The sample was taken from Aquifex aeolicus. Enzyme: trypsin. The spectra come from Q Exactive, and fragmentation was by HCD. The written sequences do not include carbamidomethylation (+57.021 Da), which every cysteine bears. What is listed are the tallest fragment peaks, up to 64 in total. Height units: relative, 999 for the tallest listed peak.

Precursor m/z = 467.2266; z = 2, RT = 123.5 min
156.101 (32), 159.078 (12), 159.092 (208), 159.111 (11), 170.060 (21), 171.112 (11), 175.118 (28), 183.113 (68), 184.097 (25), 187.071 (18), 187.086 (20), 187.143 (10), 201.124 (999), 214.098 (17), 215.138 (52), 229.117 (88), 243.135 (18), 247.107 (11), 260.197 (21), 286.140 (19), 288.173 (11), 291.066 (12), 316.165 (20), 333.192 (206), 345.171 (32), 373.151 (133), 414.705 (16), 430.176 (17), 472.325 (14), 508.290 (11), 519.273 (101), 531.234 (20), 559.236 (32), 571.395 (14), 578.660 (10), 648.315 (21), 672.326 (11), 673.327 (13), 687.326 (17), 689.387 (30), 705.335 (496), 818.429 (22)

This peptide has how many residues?
Number of residues: 7.

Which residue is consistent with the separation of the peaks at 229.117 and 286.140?
Gap: 57.023 | Match: glycine (G) | Residue mass: 57.021

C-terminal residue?
K (lysine).

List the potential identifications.
1. DLGEWWK (prob. 98%)

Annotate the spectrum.
W immonium 159.092, internal-LG 171.112, internal-GE 187.071, a2 201.124, b2 229.117, b3 286.140, y2-NH3 316.165, y2 333.192, internal-GEW 373.151, y3 519.273, y4 648.315, y5-H2O 687.326, y5 705.335

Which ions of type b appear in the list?
b2 and b3.